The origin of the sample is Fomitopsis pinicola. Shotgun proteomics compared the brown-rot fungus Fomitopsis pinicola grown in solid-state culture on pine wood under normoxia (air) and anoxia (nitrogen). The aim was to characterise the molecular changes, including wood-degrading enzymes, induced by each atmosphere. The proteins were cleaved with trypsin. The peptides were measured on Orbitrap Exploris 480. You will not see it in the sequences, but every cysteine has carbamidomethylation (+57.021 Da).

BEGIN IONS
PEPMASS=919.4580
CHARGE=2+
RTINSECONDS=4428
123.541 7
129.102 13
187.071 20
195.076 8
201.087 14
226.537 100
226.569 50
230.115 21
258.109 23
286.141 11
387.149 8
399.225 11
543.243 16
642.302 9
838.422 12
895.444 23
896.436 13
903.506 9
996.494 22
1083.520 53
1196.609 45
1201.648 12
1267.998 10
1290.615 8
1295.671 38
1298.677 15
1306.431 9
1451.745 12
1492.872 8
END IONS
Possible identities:
* GEAEGVVISTGPNTFFGR: firm
Mods: none | Chemical formula: C81H124N22O27 | Theoretical neutral mass: 1836.9006 Da | Mass error: +0.4 ppm | Bonds covered: 9 of 17 | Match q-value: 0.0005 | Specificity: one end was not made by the enzyme | Residues the ladder does not order: G1-E2, G5-V6, P12-R18
Peaks accounted for: 838.422 is y7; 895.444 is y8; 996.494 is y9; 1083.520 is y10; 1196.609 is y11; 1295.671 is y12; 1451.745 is y14; 187.071 is b2; 258.109 is b3; 387.149 is b4; 543.243 is b6; 642.302 is b7; 230.115 is a3; 201.087 is int EA; 286.141 is int EGV